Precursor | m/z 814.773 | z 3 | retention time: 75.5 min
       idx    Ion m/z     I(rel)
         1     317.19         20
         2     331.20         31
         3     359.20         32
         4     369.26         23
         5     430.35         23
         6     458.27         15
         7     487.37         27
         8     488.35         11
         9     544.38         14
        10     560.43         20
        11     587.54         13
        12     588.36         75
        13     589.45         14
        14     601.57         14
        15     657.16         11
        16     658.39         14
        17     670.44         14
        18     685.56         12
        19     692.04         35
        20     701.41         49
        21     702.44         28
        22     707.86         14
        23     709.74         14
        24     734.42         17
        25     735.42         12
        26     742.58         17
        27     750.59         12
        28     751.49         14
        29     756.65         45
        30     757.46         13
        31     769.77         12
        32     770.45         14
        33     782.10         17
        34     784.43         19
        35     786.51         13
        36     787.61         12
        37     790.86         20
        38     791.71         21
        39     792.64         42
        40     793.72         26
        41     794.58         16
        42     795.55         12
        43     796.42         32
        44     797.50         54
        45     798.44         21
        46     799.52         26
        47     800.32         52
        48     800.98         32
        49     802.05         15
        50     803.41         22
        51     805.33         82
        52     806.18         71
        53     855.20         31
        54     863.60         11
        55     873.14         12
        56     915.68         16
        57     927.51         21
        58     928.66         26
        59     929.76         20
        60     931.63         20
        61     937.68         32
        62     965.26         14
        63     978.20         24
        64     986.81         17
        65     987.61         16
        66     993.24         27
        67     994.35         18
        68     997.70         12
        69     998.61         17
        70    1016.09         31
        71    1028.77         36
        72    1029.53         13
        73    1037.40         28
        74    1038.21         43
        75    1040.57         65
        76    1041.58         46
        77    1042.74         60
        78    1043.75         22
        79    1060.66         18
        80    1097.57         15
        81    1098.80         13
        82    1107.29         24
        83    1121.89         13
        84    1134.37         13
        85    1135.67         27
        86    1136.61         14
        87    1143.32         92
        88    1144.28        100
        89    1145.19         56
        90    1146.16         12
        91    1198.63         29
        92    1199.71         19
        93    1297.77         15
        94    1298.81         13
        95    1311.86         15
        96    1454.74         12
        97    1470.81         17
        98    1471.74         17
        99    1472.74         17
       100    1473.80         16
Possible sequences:
1) (+229.16)-EVFEQYK(+229.16)ENFTVTPPR [0.99]
Chemical formula: C107[13C]8H174N24[15N]2O32
Monoisotopic mass: 2441.2997 Da
Explained intensity: 20%
Cleavages seen: 10 of 15
Species: Synechococcus elongatus
Precursor neutral mass: 2441.297 Da
Ion assignments: y3+ at 369.26, y6+ at 670.44, y8+ at 931.63, y9+ at 1060.66, y10++ at 709.74, y11++ at 790.86, y12++ at 855.20, y14++ at 993.24, y15++ at 1042.74, b1+ at 359.20, b2+ at 458.27, b4+ at 734.42, b7++ at 692.04, b8++ at 756.65, b11++ at 937.68, b13-H2O++ at 1028.77, a1+ at 331.20, a2+ at 430.35

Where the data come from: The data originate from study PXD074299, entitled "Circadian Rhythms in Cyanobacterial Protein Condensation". Sample organism: Synechococcus elongatus PCC 7942 = FACHB-805. Pellet and supernatant proteins chloroform-methanol extracted, trypsin digested, TMT labelled and fractionated; nano C18 Reprosil column, 180 min ACN gradient, Orbitrap Fusion Lumos DDA top20 HCD. Sample details: strain: PCC 7942; time: dawn; extract: soluble supernatant fraction. Proteins were subjected to digestion with trypsin. Fragmentation by CID; spectra measured on Orbitrap Fusion Lumos. The fragment scans are low resolution (about ±0.5 m/z).